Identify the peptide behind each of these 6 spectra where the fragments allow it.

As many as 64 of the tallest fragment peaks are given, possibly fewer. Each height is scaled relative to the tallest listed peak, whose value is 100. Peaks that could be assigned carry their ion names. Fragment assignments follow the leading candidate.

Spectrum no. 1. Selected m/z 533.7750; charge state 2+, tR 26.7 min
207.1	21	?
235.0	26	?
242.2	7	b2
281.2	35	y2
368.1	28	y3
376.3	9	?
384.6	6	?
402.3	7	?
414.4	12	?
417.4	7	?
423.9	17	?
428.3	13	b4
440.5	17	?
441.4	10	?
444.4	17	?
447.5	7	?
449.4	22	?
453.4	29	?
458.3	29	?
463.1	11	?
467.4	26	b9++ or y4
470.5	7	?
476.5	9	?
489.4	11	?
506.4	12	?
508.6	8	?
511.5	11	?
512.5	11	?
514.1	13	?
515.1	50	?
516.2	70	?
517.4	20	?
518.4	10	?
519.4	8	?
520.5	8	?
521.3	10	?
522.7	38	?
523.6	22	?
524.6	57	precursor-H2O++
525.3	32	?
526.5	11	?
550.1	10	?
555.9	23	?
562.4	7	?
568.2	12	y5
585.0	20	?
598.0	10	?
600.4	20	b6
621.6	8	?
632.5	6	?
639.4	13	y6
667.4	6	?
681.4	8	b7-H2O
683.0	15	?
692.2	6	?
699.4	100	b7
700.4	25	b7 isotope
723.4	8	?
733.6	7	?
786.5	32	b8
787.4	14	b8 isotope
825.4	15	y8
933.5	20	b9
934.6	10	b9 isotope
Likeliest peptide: LKGEATVSFD
ID confidence: almost certain
Close rivals: none found
Mods: none
Error: +1.1 ppm
Explained intensity: 37%

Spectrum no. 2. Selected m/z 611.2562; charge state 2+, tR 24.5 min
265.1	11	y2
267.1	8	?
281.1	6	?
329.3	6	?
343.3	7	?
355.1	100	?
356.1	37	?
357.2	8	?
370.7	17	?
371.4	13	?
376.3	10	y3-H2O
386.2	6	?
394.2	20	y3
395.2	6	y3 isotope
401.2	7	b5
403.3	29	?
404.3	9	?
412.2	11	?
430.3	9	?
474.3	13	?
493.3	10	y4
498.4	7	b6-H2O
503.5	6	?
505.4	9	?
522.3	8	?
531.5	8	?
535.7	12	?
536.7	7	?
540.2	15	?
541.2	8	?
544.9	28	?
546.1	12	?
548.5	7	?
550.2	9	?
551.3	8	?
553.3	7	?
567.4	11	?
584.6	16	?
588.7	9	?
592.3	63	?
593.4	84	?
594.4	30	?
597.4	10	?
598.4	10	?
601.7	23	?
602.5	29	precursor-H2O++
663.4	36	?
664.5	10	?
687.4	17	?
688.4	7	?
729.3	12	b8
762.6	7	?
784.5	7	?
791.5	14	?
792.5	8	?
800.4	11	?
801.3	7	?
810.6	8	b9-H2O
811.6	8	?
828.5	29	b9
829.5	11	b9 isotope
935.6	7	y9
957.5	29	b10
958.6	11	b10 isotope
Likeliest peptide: GQTGGDVNVEMD
ID confidence: more likely than not
Close rivals: none found

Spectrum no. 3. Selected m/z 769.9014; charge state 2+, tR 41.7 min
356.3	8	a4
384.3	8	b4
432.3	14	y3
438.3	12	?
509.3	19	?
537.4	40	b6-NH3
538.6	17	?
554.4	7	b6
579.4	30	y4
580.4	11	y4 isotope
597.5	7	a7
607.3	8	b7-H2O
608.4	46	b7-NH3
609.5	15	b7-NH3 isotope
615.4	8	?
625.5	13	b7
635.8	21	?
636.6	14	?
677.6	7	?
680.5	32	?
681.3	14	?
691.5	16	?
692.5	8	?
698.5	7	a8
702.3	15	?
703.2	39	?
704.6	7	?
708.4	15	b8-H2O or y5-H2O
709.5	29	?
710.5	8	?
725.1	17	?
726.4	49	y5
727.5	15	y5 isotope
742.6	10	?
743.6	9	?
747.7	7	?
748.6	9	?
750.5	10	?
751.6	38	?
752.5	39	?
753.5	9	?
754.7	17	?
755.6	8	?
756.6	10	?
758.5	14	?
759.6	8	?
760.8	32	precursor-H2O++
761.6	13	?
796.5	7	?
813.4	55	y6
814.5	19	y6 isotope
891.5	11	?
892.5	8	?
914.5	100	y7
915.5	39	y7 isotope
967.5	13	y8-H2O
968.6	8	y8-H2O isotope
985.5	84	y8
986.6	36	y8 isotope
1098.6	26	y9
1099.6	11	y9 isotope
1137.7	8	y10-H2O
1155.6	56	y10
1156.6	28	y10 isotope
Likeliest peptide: VGNLGLATSFFNE(me)R
ID confidence: highly likely
Close rivals: none found
Mods: methylation on E13
Error: -0.4 ppm
Explained intensity: 61%

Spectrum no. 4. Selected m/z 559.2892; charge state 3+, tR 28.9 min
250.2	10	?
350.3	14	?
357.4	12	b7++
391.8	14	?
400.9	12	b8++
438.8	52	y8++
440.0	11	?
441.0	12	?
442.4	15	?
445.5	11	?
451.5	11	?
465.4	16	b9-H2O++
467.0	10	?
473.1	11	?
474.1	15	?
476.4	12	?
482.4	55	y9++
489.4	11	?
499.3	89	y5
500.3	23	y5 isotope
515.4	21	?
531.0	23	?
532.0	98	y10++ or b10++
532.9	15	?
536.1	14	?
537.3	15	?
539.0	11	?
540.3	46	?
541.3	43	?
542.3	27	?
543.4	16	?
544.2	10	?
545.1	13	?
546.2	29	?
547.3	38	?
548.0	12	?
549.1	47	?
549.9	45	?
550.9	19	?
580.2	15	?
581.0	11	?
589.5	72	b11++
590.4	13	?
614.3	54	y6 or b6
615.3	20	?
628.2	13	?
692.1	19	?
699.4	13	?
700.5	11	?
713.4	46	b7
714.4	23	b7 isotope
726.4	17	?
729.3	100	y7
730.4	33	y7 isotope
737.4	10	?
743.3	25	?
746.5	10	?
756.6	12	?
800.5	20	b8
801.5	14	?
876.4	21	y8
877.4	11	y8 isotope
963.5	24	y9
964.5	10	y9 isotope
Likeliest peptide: LKGE(me)ATVSFDDPPSAK
ID confidence: less likely
Close rivals: none found

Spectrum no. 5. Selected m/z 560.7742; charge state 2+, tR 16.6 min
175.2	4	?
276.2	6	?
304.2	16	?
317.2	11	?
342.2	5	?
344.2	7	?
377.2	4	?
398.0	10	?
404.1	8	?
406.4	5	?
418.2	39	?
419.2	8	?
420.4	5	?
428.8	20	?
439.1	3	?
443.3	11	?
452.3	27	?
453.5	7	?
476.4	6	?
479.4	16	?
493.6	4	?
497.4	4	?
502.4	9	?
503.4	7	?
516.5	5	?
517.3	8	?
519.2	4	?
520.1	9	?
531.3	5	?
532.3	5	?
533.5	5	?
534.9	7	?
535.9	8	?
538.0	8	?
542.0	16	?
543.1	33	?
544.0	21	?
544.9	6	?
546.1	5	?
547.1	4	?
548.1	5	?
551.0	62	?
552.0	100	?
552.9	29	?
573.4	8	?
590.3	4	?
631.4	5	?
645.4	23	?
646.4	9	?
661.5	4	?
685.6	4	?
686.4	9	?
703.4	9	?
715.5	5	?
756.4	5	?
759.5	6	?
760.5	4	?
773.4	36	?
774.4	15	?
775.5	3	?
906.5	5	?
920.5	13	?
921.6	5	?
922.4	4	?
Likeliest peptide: not identified

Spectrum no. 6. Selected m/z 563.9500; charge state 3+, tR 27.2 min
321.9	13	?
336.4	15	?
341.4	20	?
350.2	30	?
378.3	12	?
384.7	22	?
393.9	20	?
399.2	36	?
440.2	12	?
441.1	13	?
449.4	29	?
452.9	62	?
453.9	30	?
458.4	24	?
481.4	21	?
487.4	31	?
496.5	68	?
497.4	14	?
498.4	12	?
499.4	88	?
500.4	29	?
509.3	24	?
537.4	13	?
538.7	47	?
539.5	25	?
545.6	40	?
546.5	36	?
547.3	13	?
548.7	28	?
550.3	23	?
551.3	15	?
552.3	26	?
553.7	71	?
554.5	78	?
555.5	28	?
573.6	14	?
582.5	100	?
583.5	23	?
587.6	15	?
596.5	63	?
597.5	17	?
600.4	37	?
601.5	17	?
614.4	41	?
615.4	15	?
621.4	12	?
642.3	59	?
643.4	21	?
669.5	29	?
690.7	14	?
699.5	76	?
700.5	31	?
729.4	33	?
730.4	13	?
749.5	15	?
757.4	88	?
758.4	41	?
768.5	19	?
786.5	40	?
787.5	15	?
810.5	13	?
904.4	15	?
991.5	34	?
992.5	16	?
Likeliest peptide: no reliable match

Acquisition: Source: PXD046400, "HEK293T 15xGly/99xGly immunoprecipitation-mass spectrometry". Species: Homo sapiens. The sample: strain: HEK293T; material: cells; extract: anti-HA immunoprecipitate. Protein cleavage by trypsin. Which instrument and fragmentation? LTQ Orbitrap Elite and CID. The fragment scans are low resolution (about ±0.5 m/z).